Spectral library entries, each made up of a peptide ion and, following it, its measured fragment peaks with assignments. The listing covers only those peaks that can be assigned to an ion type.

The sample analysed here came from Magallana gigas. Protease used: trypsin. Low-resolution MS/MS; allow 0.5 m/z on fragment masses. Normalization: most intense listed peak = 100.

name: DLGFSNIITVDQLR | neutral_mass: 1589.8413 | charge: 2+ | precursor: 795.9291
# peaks
1158.68 [24%] (y10);
1071.63 [12%] (y9);
1061.58 [14%] (b10 isotope);
1060.59 [24%] (b10);
1042.58 [21%] (b10-H2O);
957.58 [11%] (y8);
944.56 [13%] (b9-NH3);
861.46 [13%] (b8 isotope);
860.47 [36%] (b8);
845.53 [35%] (y7 isotope);
844.55 [100%] (y7);
843.55 [16%] (b8-NH3);
787.12 [41%] (p-H2O 2+);
748.48 [17%] (b7 isotope);
747.42 [50%] (b7);
738.48 [11%] (y13 2+);
732.46 [25%] (y6 isotope);
731.48 [88%] (y6);
730.47 [21%] (b7-NH3);
729.61 [13%] (y13-H2O 2+);
630.46 [20%] (y5);
532.34 [11%] (y4 isotope);
531.28 [71%] (y4)
$$$$
Estimated probability: 99%

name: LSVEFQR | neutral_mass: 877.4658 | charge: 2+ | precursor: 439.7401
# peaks
765.40 [18%] (y6);
679.40 [25%] (y5 isotope);
678.37 [73%] (y5);
579.28 [44%] (y4);
450.25 [28%] (y3);
430.60 [100%] (p-H2O 2+);
429.16 [16%] (b4);
339.82 [28%] (y5 2+);
282.24 [15%] (b3-H2O);
201.13 [24%] (b2);
173.06 [8%] (a2)
$$$$
Estimated probability: 98%

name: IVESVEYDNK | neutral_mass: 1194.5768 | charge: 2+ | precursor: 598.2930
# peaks
984.42 [30%] (y8 isotope);
983.42 [100%] (y8);
935.48 [9%] (b8);
855.43 [8%] (y7 isotope);
854.38 [34%] (y7);
767.39 [14%] (y6);
669.31 [11%] (y5 isotope);
668.32 [54%] (y5);
657.40 [11%] (b6);
589.49 [62%] (p-H2O 2+);
539.27 [22%] (y4);
528.29 [14%] (b5);
411.36 [8%] (b4-H2O);
342.30 [8%] (b3);
213.18 [15%] (b2);
185.15 [12%] (a2)
$$$$
Estimated probability: 99%